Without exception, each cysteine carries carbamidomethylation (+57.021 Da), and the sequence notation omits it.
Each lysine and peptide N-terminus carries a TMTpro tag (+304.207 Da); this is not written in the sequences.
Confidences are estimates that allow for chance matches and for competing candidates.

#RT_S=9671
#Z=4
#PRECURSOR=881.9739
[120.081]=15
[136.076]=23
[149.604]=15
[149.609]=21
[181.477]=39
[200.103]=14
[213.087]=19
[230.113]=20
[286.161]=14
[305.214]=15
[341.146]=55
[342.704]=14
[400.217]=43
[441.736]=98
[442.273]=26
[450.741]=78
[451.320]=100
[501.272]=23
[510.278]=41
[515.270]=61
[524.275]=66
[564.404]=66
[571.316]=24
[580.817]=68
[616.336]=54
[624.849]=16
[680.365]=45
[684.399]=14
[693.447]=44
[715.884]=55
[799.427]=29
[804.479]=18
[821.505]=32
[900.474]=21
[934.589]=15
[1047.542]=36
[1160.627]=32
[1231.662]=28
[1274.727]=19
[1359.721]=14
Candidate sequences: {"HELDTFLAQAVSTQLYEPDQLQELK": 0.99}
Molecular formula: C146[13C]14H252N34[15N]4O50; Calculated monoisotopic mass: 3523.8696 Da; Matched intensity: 89%; Backbone bonds with an ion: 16 of 24; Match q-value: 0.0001; Species: Mus musculus; Precursor neutral mass: 3523.866 Da
Peaks accounted for:
451.320  y1
441.736  b5-18^2
450.741  b5^2
580.817  b7^2
564.404  y2
524.275  b6^2
515.270  b6-18^2
341.146  internal PDQ
715.884  b10^2
616.336  b8^2
680.365  b9^2
693.447  y3
400.217  b4^2
1047.542  b6
1160.627  b7
821.505  y4
799.427  b4
1231.662  b8
442.273  b1
571.316  b2
136.076  imm Y
900.474  b5
230.113  internal TQ
213.087  internal PD
1274.727  y8
804.479  y4-17
934.589  y5
120.081  imm F
305.214  cleaved tag
200.103  internal AQ
1359.721  b9
342.704  b3^2
684.399  b3
286.161  b2^2

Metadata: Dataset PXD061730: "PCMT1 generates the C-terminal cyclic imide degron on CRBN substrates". Organisms in this study: Homo sapiens and Mus musculus. Experimental condition: run type: fraction series; material: hippocampus; tmt channels: wild type and Crbn knockout mice (4 each); fraction: 14. Protease for the digest: trypsin. These are HCD spectra acquired on Orbitrap Eclipse.